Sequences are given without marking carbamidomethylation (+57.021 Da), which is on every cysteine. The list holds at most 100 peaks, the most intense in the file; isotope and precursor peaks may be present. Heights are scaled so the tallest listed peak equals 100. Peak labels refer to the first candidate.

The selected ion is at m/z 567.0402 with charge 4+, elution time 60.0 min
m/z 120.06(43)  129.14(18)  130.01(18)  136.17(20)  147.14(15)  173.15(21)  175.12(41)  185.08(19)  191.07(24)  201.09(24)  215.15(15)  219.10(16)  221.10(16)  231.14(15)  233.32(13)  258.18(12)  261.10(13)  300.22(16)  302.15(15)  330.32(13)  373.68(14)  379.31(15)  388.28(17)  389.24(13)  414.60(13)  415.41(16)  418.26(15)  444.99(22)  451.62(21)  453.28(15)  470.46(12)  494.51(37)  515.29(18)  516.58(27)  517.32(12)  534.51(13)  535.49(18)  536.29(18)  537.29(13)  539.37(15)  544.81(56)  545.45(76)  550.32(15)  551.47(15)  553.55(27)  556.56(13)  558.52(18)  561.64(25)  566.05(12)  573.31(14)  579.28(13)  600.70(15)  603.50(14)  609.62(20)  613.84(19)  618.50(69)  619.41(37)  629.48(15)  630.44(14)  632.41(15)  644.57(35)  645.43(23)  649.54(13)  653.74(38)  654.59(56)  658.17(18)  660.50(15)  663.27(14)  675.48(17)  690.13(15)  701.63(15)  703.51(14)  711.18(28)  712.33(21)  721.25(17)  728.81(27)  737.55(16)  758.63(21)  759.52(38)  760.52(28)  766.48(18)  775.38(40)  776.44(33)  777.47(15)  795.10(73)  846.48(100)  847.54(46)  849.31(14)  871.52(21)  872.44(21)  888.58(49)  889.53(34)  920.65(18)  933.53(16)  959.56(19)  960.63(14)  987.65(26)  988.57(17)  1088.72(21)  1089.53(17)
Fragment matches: immonium F (120.06), y1 (175.12), b7(2+) (388.28), y7(2+) (444.99), y8(2+) (494.51), y9(2+) (544.81), y10(2+) (618.50), a6 (632.41), y5 (644.57), y11(2+) (653.74), y6 (759.52), b7 (775.38), b8 (846.48), b8 M+1 (847.54), y7-NH3 (871.52), y7 (888.58), y7 M+1 (889.53), b9 (959.56), b9 M+1 (960.63), y8 (987.65), y8 M+1 (988.57), y9 (1088.72), y9 M+1 (1089.53)
Proposed peptides:
  SRGETEDALAFTVEDEKVIR - 99%
Intensity explained: 35%
Source protein: GAF domain-containing protein (TGME49_270800, S8GIX1)
Protein positions: 557-576
Precursor neutral mass: 2264.132 Da
Order taken from the database: S1-D7, E16-I19

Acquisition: The sample analysed here came from Toxoplasma gondii. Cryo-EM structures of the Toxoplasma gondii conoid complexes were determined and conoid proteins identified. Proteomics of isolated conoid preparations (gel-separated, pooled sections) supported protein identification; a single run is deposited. The proteins were cleaved with trypsin. Measured on Orbitrap Eclipse. Fragment masses are of low resolution, good to about 0.5 m/z.